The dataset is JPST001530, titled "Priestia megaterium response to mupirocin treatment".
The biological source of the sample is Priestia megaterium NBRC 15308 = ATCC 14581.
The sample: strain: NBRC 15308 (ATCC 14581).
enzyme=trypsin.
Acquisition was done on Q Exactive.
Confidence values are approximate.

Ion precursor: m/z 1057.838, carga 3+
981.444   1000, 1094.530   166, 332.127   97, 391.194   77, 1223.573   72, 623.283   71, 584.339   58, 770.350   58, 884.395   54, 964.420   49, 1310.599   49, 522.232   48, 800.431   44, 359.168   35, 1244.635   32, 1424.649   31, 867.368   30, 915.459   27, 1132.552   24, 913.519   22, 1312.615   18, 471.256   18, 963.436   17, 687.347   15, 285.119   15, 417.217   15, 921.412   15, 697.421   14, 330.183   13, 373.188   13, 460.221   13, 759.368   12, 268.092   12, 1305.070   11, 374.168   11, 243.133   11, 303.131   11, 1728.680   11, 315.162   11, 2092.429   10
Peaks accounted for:
ion	m/z
y3 +SER	391.19
y4 +M	522.23
y5 +T	623.28
y6 +F	770.35
y7 +N	884.40
y8 +P	981.44
y9 +I	1094.53
y10 +E	1223.57
y11 +S	1310.60
y12 +N	1424.65
b3 +MAE	332.13
b7	759.37
b9 +GV	915.46
b12 +LCL	1244.64
y3-H2O	373.19
y3-NH3	374.17
y7-NH3	867.37
y8-H2O	963.44
internal-EI	243.13
internal-STN-H2O	285.12
internal-STN	303.13
internal-LCL	330.18
internal-CLLS	417.22
internal-PNFT	460.22
Top hit: MAEIGKEGVLCLLSDSTNSEIPNFTMSER
Assignment confidence: high, 99%
Other possibilities: none
PTMs: none; Intensity explained: 84%; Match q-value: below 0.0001; Species: Priestia megaterium; Measured neutral mass: 3170.492 Da; Order not shown by the fragments: M1-E3, I4-E7, G8-V9, L10-L12, L13-T17, S27-R29